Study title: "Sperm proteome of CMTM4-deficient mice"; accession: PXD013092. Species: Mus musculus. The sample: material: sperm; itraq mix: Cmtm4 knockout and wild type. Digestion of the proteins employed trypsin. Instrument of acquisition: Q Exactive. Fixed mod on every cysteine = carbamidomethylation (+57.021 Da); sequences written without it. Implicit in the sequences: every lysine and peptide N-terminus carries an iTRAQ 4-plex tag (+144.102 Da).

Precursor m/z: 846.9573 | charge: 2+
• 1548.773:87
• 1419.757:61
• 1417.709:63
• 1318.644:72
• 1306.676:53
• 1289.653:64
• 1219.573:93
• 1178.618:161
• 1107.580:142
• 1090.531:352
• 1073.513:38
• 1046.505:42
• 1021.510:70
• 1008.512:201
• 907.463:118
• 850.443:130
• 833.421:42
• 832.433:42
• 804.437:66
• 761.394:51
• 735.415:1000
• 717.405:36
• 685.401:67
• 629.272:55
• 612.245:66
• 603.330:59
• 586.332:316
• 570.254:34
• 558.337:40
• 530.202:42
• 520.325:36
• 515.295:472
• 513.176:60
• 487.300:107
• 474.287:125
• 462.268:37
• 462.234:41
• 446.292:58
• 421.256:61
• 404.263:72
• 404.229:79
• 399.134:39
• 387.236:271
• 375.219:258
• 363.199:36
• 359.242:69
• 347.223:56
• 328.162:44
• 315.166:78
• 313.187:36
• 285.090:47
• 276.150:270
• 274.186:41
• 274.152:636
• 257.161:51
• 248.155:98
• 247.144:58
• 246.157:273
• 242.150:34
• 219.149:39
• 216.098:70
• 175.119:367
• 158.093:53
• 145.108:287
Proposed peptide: EIQAVTGN(+0.98)SQVFVR
Conf.: high, 99%
Mods: deamidation on N8
Monoisotopic mass: 1691.8964 Da
Share of listed intensity explained: 70%
Precursor neutral mass: 1691.900 Da
Order not shown by the fragments: S9-Q10
Marked peaks:
• 1548.773:87 (?)
• 1419.757:61 (y13)
• 1417.709:63 (?)
• 1318.644:72 (?)
• 1306.676:53 (y12)
• 1289.653:64 (y12-NH3)
• 1219.573:93 (?)
• 1178.618:161 (y11)
• 1107.580:142 (y10)
• 1090.531:352 (?)
• 1073.513:38 (?)
• 1046.505:42 (?)
• 1021.510:70 (?)
• 1008.512:201 (y9)
• 907.463:118 (y8)
• 850.443:130 (y7)
• 833.421:42 (y7-NH3)
• 832.433:42 (y7-H2O)
• 804.437:66 (?)
• 761.394:51 (?)
• 735.415:1000 (y6)
• 717.405:36 (y6-H2O)
• 685.401:67 (b5)
• 629.272:55 (?)
• 612.245:66 (?)
• 603.330:59 (?)
• 586.332:316 (b4)
• 570.254:34 (?)
• 558.337:40 (a4)
• 530.202:42 (?)
• 520.325:36 (y4)
• 515.295:472 (b3)
• 513.176:60 (?)
• 487.300:107 (a3)
• 474.287:125 (?)
• 462.268:37 (?)
• 462.234:41 (internal SQVF)
• 446.292:58 (?)
• 421.256:61 (y3)
• 404.263:72 (?)
• 404.229:79 (y3-NH3)
• 399.134:39 (?)
• 387.236:271 (b2)
• 375.219:258 (?)
• 363.199:36 (?)
• 359.242:69 (a2)
• 347.223:56 (?)
• 328.162:44 (?)
• 315.166:78 (internal SQV)
• 313.187:36 (internal IQA)
• 285.090:47 (?)
• 276.150:270 (?)
• 274.186:41 (y2)
• 274.152:636 (b1)
• 257.161:51 (y2-NH3)
• 248.155:98 (?)
• 247.144:58 (internal VF)
• 246.157:273 (a1)
• 242.150:34 (internal IQ)
• 219.149:39 (internal VF-CO)
• 216.098:70 (internal SQ)
• 175.119:367 (y1)
• 158.093:53 (y1-NH3)
• 145.108:287 (whole tag)